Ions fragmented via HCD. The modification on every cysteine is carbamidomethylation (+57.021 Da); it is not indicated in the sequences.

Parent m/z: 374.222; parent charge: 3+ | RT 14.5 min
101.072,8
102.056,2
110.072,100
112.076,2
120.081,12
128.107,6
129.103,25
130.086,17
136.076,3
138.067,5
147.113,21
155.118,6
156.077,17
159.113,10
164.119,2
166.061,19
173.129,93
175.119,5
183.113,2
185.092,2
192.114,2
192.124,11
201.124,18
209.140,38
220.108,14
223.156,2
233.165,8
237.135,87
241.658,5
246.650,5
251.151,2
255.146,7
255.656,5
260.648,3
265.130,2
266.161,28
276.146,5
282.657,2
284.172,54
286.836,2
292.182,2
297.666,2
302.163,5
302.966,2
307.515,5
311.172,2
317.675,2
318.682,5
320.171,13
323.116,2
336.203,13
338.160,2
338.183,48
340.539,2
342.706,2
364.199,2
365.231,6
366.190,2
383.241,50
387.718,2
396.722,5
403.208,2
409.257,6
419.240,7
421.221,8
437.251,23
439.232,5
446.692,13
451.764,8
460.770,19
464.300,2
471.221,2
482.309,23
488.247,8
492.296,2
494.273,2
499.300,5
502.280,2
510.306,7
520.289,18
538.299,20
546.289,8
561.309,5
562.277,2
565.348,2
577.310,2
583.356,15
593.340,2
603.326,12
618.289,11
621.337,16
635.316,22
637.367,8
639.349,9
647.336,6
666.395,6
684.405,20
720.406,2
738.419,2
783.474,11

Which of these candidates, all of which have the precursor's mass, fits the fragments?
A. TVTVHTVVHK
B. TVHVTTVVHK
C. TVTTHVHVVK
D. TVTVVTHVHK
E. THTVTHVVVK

(B)
Ion types: b and y; matched: 17 for A, 19 for B, 9 for C, 13 for D and 4 for E.

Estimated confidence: 99%
Labelled peaks: 110.07 = imm H, 129.10 = y1-H2O, 130.09 = y1-NH3, 147.11 = y1, 173.13 = a2, 183.11 = b2-H2O, 192.12 = y3^2+, 201.12 = b2, 209.14 = int(VH-CO), 237.14 = int(VH), 241.66 = y4^2+, 260.65 = b5-H2O^2+, 266.16 = y2-H2O, 284.17 = y2, 292.18 = y5^2+, 307.52 = y8^3+, 311.17 = b6-H2O^2+, 336.20 = int(VHV), 338.18 = b3, 340.54 = y9^3+, 342.71 = y6^2+, 365.23 = y3-H2O, 383.24 = y3, 409.26 = a4, 437.25 = b4, 439.23 = int(HVTT), 451.76 = y8-H2O^2+, 460.77 = y8^2+, 464.30 = y4-H2O, 482.31 = y4, 510.31 = y9^2+, 520.29 = b5-H2O, 538.30 = b5, 565.35 = y5-H2O, 583.36 = y5, 621.34 = b6-H2O, 639.35 = b6, 666.40 = y6-H2O, 684.41 = y6, 720.41 = b7-H2O, 738.42 = b7, 783.47 = y7